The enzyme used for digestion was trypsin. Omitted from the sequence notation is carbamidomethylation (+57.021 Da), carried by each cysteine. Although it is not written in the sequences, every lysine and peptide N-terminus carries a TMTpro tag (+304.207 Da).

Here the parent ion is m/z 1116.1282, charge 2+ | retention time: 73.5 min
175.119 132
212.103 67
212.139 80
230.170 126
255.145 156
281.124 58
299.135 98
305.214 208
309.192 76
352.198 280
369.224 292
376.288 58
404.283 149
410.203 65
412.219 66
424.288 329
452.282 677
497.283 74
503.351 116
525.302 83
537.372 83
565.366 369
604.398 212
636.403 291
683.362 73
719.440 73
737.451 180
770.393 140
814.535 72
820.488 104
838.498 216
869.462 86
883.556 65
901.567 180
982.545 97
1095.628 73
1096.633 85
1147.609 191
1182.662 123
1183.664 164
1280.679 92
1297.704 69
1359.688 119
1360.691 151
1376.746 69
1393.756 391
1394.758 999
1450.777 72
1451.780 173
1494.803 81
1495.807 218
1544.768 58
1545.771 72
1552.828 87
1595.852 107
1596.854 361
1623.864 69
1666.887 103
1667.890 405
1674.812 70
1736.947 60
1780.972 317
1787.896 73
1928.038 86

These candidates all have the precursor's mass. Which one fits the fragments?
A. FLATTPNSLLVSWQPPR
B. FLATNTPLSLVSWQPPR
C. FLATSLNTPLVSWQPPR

Candidate A: FLATTPNSLLVSWQPPR. The b and y ion matches total 18 for A, 15 for B and 14 for C.

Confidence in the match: 99%
Peak assignments:
ion	m/z
b1	452.282
y12	1393.756
b2	565.366
a1	424.288
y3	369.224
b3	636.403
y3-NH3	352.198
b5	838.498
intact tag	305.214
b4	737.451
y10 13C	1183.664
y2-NH3	255.145
y6	770.393
y1	175.119
y10	1182.662
y14	1595.852
b5-H2O	820.488
y15	1666.887
internal-PNS	299.135
y8	982.545
y7	869.462
y9 13C	1096.633
internal-PNSLL	525.302
a2	537.372
y13	1494.803
y4	497.283
y5	683.362
b4-H2O	719.440
y9	1095.628
internal-PN	212.103
internal-PNSL	412.219
internal-PNS-H2O	281.124
Probable second peptide in the scan: VVTPLSPPTNLHLEANPDTGVLTVSWER/3 at m/z 1116.27, with b2 503.351, b3 604.398, b5 814.535, b6 901.567, y10 1147.609, y12 1359.688, y14 1544.768